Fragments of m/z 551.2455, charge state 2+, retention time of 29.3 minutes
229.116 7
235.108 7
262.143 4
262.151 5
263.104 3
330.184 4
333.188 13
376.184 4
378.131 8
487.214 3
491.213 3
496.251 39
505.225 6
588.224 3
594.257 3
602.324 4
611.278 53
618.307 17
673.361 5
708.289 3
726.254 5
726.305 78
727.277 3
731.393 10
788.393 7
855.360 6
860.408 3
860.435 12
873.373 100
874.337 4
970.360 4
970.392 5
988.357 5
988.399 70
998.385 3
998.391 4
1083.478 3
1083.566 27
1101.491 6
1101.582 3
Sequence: LDFDDYASR - likely; or IDFDDYASR - long shot
The I/L forms fit the peaks equally well.
Fragment annotation for the leading candidate: 873.373 is y7, 726.305 is y6, 988.399 is y8, 611.278 is y5, 496.251 is y4, 333.188 is y3, 378.131 is DFD internal, 229.116 is b2, 235.108 is YA internal, 855.360 is y7-H2O, 262.151 is y2, 970.392 is y8-H2O, 376.184 is b3, 588.224 is b5-H2O, 708.289 is y6-H2O, 263.104 is DF internal, 594.257 is y5-NH3, 491.213 is b4

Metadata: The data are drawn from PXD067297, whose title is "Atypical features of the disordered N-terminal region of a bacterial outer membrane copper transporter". Origin (species): Caulobacter vibrioides NA1000. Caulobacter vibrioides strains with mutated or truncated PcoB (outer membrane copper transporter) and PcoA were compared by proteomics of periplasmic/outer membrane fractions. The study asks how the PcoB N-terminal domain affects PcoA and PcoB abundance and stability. Recorded for this sample: strain: NA1000; medium: PYE. Peptides were generated by digestion with trypsin. Which instrument? timsTOF Pro.